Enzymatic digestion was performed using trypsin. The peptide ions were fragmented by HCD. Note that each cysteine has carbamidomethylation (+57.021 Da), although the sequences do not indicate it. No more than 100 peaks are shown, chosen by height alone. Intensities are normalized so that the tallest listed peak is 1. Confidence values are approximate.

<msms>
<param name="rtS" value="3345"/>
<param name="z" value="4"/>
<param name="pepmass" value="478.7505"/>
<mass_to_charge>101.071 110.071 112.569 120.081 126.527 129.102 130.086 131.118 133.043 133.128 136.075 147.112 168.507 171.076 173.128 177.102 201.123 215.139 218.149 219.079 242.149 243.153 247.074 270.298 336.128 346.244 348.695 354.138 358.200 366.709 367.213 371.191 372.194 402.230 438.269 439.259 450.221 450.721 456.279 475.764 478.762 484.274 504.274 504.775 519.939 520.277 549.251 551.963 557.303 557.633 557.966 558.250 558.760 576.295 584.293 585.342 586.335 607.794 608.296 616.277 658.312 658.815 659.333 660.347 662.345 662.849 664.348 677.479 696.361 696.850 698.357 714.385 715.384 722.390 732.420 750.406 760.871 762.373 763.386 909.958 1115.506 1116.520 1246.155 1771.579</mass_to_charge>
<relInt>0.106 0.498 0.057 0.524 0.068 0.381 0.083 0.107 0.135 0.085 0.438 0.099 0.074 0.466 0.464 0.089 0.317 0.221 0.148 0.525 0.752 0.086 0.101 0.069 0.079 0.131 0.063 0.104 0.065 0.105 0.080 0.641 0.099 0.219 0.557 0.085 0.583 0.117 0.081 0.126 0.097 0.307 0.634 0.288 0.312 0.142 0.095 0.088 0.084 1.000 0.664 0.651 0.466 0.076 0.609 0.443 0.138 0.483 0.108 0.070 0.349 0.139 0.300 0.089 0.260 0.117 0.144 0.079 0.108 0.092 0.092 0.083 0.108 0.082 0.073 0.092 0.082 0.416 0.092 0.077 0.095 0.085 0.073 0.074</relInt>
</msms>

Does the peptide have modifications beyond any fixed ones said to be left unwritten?
Modifications to report: none.

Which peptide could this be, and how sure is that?
1. LQELLTVSEHWDDKAK - confident

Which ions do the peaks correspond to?
Imm-Q (101.071); Imm-H (110.071); y1-18 (129.102); y1-17 (130.086); y1 (147.112); y2-17 (201.123); y2 (218.149); b2 (242.149); b2 isotope (243.153); int(SEH-18) (336.128); y3 (346.244); int(SEH) (354.138); b3 (371.191); b3 isotope (372.194); y7^2+ (450.221); y7^2+ isotope (450.721); a4 (456.279); b4 (484.274); y9-18^2+ (549.251); y9^2+ (558.250); y5 (576.295); y10^2+ (607.794); y10^2+ isotope (608.296); y11^2+ (658.312); y11^2+ isotope (658.815); y6 (762.373); y9 (1115.506)

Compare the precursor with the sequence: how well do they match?
The computed m/z is 478.7507; the error is therefore -0.5 ppm.

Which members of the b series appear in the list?
b2, b3 and b4.